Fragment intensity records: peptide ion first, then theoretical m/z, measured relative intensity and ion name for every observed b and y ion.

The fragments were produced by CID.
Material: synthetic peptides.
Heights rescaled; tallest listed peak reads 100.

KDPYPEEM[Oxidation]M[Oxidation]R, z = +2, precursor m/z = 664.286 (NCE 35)
824.328,100.0 y6+
1084.444,73.7 y8+
600.239,63.4 y9++
542.726,55.8 y8++
412.667,23.8 y6++
504.245,23.7 b4+
244.129,17.5 b2+
494.199,15.0 y7++
1199.471,13.8 y9+
598.232,6.9 y4+
987.391,6.0 y7+
469.190,5.4 y3+
859.383,4.1 b7+
730.341,4.0 b6+
727.275,3.4 y5+
341.182,2.8 b3+
1153.454,0.7 b9+
322.154,0.6 y2+
1006.419,0.6 b8+
503.713,0.4 b8++
577.231,0.4 b9++

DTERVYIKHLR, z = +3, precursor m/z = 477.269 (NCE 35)
439.224,100.0 b7++
425.262,61.6 y3+
553.357,27.6 y4+
877.441,20.6 b7+
213.135,19.5 y3++
607.362,16.7 y9++
764.357,15.6 b6+
601.294,13.7 b5+
464.790,13.5 y7++
288.203,10.8 y2+
542.841,10.6 y8++
175.119,8.9 y1+
628.343,8.9 b10++
666.441,8.5 y5+
1005.536,6.6 b8+
415.256,5.7 y6++
382.682,5.1 b6++
277.182,4.7 y4++
502.226,4.0 b4+
571.801,3.8 b9++
333.724,3.5 y5++
503.272,3.1 b8++
657.886,3.0 y10++
346.124,1.9 b3+
217.082,1.9 b2+
829.504,0.8 y6+
928.573,0.2 y7+

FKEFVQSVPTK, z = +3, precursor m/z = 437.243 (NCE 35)
531.314,100.0 y5+
345.213,76.3 y3+
390.208,74.0 b6++
659.372,44.4 y6+
326.179,37.1 b5++
330.190,32.1 y6++
651.350,28.0 b5+
483.258,17.6 b8++
444.282,12.3 y4+
552.282,10.8 b4+
276.171,9.7 b2+
581.827,9.6 y10++
582.308,9.6 b10++
517.779,5.0 y9++
379.724,4.6 y7++
779.409,3.5 b6+
866.441,2.8 b7+
147.113,1.8 y1+
222.644,1.8 y4++
266.160,1.5 y5++
248.160,1.4 y2+
405.213,1.4 b3+
173.110,1.3 y3++
965.509,0.8 b8+
453.258,0.6 y8++

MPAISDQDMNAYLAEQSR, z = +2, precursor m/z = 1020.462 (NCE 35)
1627.702,100.0 y14+
703.373,90.1 y6+
590.289,89.5 y5+
866.437,85.2 y7+
1182.557,60.9 y10+
1051.517,58.1 y9+
1297.584,55.5 y11+
937.474,49.8 y8+
1425.643,46.6 y12+
519.252,42.4 y4+
1540.670,38.2 y13+
858.366,35.8 b8+
615.281,22.1 b6+
390.210,21.3 y3+
1174.487,20.6 b11+
1450.634,18.6 b13+
1337.550,18.0 b12+
413.222,16.1 b4+
1740.786,16.1 y15+
989.407,13.6 b9+
1521.671,12.6 b14+
1103.450,11.1 b10+
300.138,10.8 b3+
743.339,9.6 b7+
1811.823,8.2 y16+
1650.714,8.1 b15+
500.254,5.9 b5+
906.415,4.3 y16++
1778.772,4.0 b16+
814.354,2.5 y14++
1865.804,1.9 b17+
713.325,1.6 y12++
770.838,1.0 y13++
1908.876,0.6 y17+
526.262,0.5 y9++
649.296,0.3 y11++

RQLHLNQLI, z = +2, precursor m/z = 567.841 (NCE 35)
445.751,100.0 b7++
502.293,87.5 b8++
648.394,16.7 b5+
535.310,14.0 b4+
762.437,8.6 b6+
398.251,6.8 b3+
381.722,6.0 b6++
890.495,5.5 b7+
737.430,5.2 y6+
487.287,4.4 y4+
600.372,2.5 y5+
245.186,2.3 y2+
373.245,1.6 y3+
850.515,1.4 y7+
285.167,1.2 b2+
324.701,1.2 b5++
489.790,0.9 y8++
268.159,0.8 b4++
1003.580,0.7 b8+
978.573,0.2 y8+
369.219,0.1 y6++

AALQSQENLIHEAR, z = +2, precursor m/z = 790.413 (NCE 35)
512.258,100.0 y4+
1196.602,65.8 y10+
719.376,51.3 y12++
625.342,48.2 y5+
981.511,43.1 y8+
852.469,38.6 y7+
1109.570,25.0 y9+
1205.627,24.0 b11+
1334.670,21.1 b12+
375.199,20.6 y3+
955.484,20.3 b9+
662.834,19.4 y11++
738.426,18.2 y6+
1068.568,16.3 b10+
246.156,15.6 y2+
1405.707,11.2 b13+
598.805,9.0 y10++
1324.660,8.9 y11+
599.315,7.0 b6+
728.357,5.6 b7+
754.894,5.6 y13++
842.400,3.8 b8+
471.256,3.5 b5+
384.224,3.3 b4+
256.166,2.8 b3+
555.289,2.1 y9++
703.357,1.1 b13++
1437.745,0.9 y12+
491.259,0.8 y8++
603.317,0.4 b11++
1508.782,0.1 y13+

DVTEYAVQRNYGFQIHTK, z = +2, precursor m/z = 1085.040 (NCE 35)
1011.987,100.0 b17++
1027.526,74.7 y17++
961.463,62.6 b16++
1784.860,57.5 b15+
862.947,32.8 y14++
1339.628,25.1 b11+
1671.776,23.6 b14+
1062.521,23.3 b9+
1543.718,20.7 b13+
830.452,17.0 y7+
1176.564,13.8 b10+
1263.659,13.4 y10+
977.992,12.4 y16++
385.219,12.2 y3+
1396.649,11.9 b12+
993.515,10.6 y8+
1107.558,9.4 y9+
1391.718,9.3 y11+
498.303,9.0 y4+
892.934,8.7 b15++
679.293,7.9 b6+
773.430,7.6 y6+
778.362,7.4 b7+
836.392,7.2 b14++
1561.823,6.5 y13+
1490.786,6.2 y12+
626.362,6.2 y5+
781.415,5.9 y13++
927.468,5.8 y15++
745.897,5.4 y12++
608.256,5.3 b5+
772.362,5.0 b13++
1921.919,3.0 b16+
670.318,2.9 b11++
445.193,2.4 b4+
696.363,2.3 y11++
698.828,1.9 b12++
1724.887,1.5 y14+
906.420,1.3 b8+
632.333,0.8 y10++
316.150,0.6 b3+
554.283,0.4 y9++
1853.929,0.3 y15+
1954.977,0.3 y16+

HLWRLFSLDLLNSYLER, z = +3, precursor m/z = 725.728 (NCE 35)
697.901,100.0 b11++
963.018,96.0 y15++
781.384,70.8 y6+
641.359,58.1 b10++
584.817,56.2 b9++
894.468,32.9 y7+
667.341,24.2 y5+
1007.552,20.7 y8+
580.309,17.1 y4+
754.922,16.2 b12++
427.245,13.1 b6++
798.438,12.3 b13++
527.303,11.6 b8++
936.512,11.2 b15++
251.150,11.1 b2+
1122.579,9.6 y9+
661.851,9.3 y11++
470.761,8.6 b7++
417.246,8.3 y3+
1168.626,7.9 b9+
879.970,7.3 b14++
618.335,6.8 y10++
853.483,6.7 b6+
940.515,6.7 b7+
1001.033,6.5 b16++
1281.710,6.2 b10+
504.280,5.1 y8++
1053.599,4.8 b8+
869.978,4.3 y14++
437.230,4.1 b3+
353.711,4.1 b5++
297.169,4.0 b4++
706.415,3.9 b5+
593.331,3.8 b4+
304.162,3.7 y2+
1322.695,3.5 y11+
334.174,2.2 y5++
1394.794,1.3 b11+
1235.663,1.2 y10+
391.196,1.0 y6++
735.385,1.0 y12++
209.126,0.7 y3++
219.118,0.4 b3++
1469.763,0.3 y12+
1508.837,0.1 b12+
1582.848,0.1 y13+

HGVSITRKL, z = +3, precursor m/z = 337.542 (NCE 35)
437.279,100.0 y8++
517.346,96.0 y4+
440.262,89.9 b8++
381.188,84.2 b4+
294.156,38.2 b3+
259.176,27.0 y4++
191.098,26.5 b4++
195.088,18.9 b2+
416.298,17.5 y3+
376.214,15.6 b7++
359.235,14.3 y6++
494.272,12.6 b5+
408.769,12.0 y7++
132.102,10.4 y1+
630.430,5.1 y5+
260.197,4.5 y2+
717.462,3.7 y6+
298.164,3.2 b6++
208.653,0.9 y3++
247.640,0.9 b5++
595.320,0.7 b6+
751.421,0.1 b7+
98.047,0.1 b2++